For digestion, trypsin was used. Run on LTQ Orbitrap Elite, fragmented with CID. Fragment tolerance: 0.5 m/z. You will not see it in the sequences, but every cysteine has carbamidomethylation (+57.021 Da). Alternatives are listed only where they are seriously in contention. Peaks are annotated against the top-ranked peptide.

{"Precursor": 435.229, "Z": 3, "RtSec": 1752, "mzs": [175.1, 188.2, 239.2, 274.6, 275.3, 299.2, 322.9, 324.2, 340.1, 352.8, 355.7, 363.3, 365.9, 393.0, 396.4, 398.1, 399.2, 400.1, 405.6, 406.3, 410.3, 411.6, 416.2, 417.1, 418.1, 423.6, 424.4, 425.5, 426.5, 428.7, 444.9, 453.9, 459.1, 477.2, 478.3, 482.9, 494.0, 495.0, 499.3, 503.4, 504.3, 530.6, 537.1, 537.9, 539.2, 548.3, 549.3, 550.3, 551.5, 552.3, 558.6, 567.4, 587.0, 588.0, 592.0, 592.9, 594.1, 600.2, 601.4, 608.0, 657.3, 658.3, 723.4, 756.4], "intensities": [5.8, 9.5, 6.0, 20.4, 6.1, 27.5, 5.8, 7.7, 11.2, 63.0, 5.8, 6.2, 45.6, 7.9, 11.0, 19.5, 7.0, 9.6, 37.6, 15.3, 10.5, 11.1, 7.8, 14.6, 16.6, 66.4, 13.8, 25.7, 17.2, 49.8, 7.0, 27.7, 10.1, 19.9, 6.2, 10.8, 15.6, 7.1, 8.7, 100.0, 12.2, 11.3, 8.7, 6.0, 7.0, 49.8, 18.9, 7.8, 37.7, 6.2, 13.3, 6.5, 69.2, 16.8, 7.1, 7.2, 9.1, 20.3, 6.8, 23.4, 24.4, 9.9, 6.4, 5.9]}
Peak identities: y3 340.1, y4 477.2, y4++ 239.2, y5 548.3, y6++ 324.2, y7++ 352.8, y8++ 410.3, y9++ 453.9, y10++ 503.4, y11++ 567.4, b2 299.2, b5 600.2, b6 657.3, b7 756.4, b9++ 482.9, b10++ 539.2, b11++ 608.0, y4 iso1 478.3, y5 iso1 549.3, b5 iso1 601.4, b6 iso1 658.3
Interpretation: K(ac)QVSDGVAHIHA
Confidence: near certain
Modifications: acetylation on K1
Formula: C56H90N18O18
Calculated mass: 1302.6680 Da
Intensity explained: 40%
Backbone bonds with an ion: 11 of 11
Cleavage: one end was not made by the enzyme
Stretches of unproven order: none